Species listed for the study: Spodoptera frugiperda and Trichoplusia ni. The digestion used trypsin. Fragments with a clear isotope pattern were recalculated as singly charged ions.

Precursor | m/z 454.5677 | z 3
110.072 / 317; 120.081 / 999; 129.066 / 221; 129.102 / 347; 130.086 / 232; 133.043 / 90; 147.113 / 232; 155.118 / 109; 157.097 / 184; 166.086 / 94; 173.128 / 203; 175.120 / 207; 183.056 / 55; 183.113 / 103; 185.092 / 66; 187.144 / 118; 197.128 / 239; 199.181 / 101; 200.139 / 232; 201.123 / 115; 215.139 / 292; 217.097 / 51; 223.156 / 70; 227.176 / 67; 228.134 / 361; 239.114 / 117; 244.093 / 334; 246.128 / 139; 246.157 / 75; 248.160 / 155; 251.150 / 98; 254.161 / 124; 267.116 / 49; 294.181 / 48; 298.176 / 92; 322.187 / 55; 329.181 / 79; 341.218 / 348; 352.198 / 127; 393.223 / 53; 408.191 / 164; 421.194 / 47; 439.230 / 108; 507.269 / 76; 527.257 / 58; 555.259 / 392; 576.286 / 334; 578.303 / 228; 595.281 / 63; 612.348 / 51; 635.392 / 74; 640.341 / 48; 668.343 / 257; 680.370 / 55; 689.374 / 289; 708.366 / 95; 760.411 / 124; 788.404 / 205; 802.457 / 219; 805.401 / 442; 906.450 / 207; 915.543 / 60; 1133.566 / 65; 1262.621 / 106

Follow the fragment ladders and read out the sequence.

The precursor appears at m/z 454.5677 with charge 3+; its neutral mass is 1360.681 Da.

Starting from water plus a proton (19.018), the y series reads from the C-terminus:
y1 147.113: +128.095 = K
y2 248.160: +101.047 = T
y3 408.191: +160.031 = C(+57.02)
y4 555.259: +147.068 = F
y5 668.343: +113.084 = L/I
y6 805.401: +137.058 = H
y7 906.450: +101.049 = T
y? 1262.621: +356.171 = a gap of unknown composition
From the final y ion to the whole peptide (MH+): 99.07 = V

b ladder, read from the N-terminal end, beginning with a proton (1.007):
b? 157.097: +156.090 = maybe R, or G + V; order not shown
b? 228.134: +71.037 = A

Joining the ladders at b 157.097 and y 1262.621: 57.02 = G
Joining the ladders at b 228.134 and y 906.450: 228.11 = maybe D + L/I, or E + V, or M + P; order not shown

These steps get as far as VGA(228.11 Da)THLFC(+57.02)TK, leaving the gaps open. L stands for leucine or isoleucine, which have the same mass.

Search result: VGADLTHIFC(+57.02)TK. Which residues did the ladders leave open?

Gap 228.11 -> DL (228.111)
The peptide's calculated mass is 1360.681 Da.

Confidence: very strong, 99%
Fragment matches:
  110.072 H immonium
  120.081 F immonium
  129.066 internal GA
  129.102 a2
  130.086 y1-NH3
  133.043 C(cam) immonium
  147.113 y1
  157.097 b2
  187.144 internal LT-CO
  197.128 internal LT-H2O
  200.139 a3
  215.139 internal LT
  223.156 internal HI-CO
  228.134 b3
  239.114 internal TH
  244.093 internal GAD
  248.160 y2
  251.150 internal HI
  352.198 internal LTH
  408.191 y3
  555.259 y4
  668.343 y5
  805.401 y6
  906.450 y7
  1262.621 y11